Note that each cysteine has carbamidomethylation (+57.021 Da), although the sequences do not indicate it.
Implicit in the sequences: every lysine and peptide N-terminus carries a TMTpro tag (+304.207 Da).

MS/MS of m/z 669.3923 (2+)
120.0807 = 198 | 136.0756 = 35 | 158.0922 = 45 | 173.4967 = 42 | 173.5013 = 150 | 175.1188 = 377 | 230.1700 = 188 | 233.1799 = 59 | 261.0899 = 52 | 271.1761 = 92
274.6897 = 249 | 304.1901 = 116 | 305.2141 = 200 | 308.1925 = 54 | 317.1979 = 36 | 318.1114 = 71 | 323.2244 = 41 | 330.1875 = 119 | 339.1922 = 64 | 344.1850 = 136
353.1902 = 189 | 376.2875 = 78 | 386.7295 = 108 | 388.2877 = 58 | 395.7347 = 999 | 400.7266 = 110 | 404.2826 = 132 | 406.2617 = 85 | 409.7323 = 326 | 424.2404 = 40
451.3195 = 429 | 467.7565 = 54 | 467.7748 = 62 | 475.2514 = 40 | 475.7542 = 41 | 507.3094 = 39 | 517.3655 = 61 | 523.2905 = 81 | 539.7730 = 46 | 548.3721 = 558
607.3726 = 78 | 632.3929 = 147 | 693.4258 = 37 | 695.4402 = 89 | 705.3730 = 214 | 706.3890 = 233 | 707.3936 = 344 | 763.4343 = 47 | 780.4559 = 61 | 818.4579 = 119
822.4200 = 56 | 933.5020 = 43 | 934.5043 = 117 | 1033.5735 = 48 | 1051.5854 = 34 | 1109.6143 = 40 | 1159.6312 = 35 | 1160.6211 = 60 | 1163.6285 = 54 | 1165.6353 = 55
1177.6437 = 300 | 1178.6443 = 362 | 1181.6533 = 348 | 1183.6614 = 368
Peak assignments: 175.12 = y1; 706.39 = y6; 305.21 = tag ion; 632.39 = b3; 404.28 = b1; 934.50 = y8; 271.18 = y2-NH3; 376.29 = a1; 517.37 = b2; 467.76 = y8^2; 763.43 = b4; 158.09 = y1-NH3; 933.50 = b6-H2O
Proposed sequence: VLDMTSVIR (prob. 0.98)
Modifications: only the fixed ones; Elemental formula: C52[13C]7H105N13[15N]2O17S; Calculated monoisotopic mass: 1336.7709 Da; Share of listed intensity explained: 18%; Neutral mass: 1336.770 Da; Order not fixed by the main ion series: T5-I8

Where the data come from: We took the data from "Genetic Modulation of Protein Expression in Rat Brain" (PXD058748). Origin (species): Rattus norvegicus. Experimental condition: material: whole brain. Proteins were proteolysed with trypsin. MS instrument: Orbitrap Fusion | fragmentation: HCD.